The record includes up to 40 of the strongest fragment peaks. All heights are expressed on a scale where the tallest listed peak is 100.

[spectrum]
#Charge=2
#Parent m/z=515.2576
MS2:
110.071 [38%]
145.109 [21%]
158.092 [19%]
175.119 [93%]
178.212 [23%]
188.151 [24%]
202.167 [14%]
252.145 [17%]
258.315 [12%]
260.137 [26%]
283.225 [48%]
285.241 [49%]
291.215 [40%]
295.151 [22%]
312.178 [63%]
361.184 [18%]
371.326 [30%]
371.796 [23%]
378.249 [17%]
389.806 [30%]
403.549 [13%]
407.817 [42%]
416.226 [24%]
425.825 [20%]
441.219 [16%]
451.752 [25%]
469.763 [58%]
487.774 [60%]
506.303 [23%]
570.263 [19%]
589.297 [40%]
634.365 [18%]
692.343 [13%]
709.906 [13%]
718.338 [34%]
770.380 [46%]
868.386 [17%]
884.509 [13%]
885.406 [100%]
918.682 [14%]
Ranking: {"(+144.10)-DTVEEHR": "almost certain, 99%"}
Mods: an iTRAQ 4-plex tag on the N-terminus
Precursor error: -0.2 ppm
Cleavages seen: 6 of 6
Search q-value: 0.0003
Fragment assignments:
Imm-H 110.071
tag ion 145.109
y1-NH3 158.092
y1 175.119
b1 260.137
y2-NH3 295.151
y2 312.178
b2 361.184
y3 441.219
y4 570.263
b4 589.297
b5 718.338
y6 770.380

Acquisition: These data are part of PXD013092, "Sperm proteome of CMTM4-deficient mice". The sample was sourced from Mus musculus. Recorded for this sample: material: sperm; itraq mix: Cmtm4 knockout and wild type. Digestion was done with trypsin. The spectra were recorded on Q Exactive.